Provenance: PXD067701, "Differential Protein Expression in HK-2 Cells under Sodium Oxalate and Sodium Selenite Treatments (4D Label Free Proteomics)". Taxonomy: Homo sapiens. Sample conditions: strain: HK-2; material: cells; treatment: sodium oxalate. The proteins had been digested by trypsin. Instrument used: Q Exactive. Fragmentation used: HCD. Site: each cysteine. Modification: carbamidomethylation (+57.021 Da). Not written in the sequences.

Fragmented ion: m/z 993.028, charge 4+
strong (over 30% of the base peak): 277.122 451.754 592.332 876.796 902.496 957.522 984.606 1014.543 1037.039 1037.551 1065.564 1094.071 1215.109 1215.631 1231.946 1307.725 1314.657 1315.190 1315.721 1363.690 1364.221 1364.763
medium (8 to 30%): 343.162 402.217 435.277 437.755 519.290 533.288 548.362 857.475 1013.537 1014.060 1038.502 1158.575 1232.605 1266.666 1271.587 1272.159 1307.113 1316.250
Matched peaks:
y8: 984.61
y14^2: 857.48
y16^2 +SI: 957.52
y17^2 +L: 1014.06
y18^2 +C: 1094.07
y23^3: 876.80
b2 +FE: 277.12
Candidate: FEPPLFHPNVYPSGTVCLSILEEDKDWRPAITIK (confidence 60%)
Measured neutral mass: 3968.083 Da